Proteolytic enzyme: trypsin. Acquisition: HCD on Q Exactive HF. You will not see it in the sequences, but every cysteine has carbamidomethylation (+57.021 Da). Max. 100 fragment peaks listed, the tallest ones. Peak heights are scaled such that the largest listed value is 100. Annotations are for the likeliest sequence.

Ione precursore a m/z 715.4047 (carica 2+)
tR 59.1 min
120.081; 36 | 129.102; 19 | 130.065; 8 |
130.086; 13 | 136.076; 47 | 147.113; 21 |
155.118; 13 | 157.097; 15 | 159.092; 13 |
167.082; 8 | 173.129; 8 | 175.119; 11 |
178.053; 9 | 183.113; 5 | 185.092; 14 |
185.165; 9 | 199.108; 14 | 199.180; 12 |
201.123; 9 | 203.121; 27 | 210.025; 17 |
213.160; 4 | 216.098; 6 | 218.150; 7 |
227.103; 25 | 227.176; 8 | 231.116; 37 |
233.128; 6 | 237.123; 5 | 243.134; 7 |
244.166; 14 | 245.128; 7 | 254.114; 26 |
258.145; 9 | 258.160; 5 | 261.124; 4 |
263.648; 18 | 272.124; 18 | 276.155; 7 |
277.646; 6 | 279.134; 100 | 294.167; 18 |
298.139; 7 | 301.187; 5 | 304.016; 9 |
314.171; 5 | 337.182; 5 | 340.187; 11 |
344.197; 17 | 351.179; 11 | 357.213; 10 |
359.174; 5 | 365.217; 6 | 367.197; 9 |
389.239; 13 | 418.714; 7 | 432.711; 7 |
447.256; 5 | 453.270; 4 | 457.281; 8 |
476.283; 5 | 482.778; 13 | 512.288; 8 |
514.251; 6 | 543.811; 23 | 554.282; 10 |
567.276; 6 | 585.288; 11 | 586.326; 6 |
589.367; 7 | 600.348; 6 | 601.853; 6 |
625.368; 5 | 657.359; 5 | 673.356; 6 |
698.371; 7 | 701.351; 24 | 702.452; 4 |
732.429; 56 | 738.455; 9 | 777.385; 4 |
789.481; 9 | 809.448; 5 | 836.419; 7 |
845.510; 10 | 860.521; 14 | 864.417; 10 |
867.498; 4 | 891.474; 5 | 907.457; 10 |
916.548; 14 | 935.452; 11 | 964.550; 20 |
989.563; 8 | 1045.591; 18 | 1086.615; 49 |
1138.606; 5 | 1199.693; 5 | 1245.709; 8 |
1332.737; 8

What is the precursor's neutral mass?
The calculation (m/z − 1.00728) × 2 returns 1428.795 Da.

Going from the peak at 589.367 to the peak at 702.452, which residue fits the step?
Gap: 113.085 | Match: leucine or isoleucine (L/I) | Residue mass: 113.084

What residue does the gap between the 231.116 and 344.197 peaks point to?
The gap equals 113.081 and corresponds to leucine or isoleucine (L/I), which has a residue mass of 113.084.

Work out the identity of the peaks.
175.119 is y1, 476.283 is y4, 589.367 is y5, 702.452 is y6, 789.481 is y7, 860.521 is y8, 989.563 is y9, 1086.615 is y10, 543.811 is y10^2, 1199.693 is y11, 600.348 is y11^2, 231.116 is b2, 344.197 is b3, 657.359 is y12-NH3^2, 203.121 is a2

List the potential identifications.
VMLPEASLLVTTR - high
Probably mixed in: PSSIEAIPFVIEK (2+), giving 147.113 is y1, 185.092 is b2, 272.124 is b3, 276.155 is y2, 389.239 is y3, 514.251 is b5, 585.288 is b6, 698.371 is b7, 732.429 is y6, 845.510 is y7, 916.548 is y8, 1045.591 is y9, 1245.709 is y11, 1332.737 is y12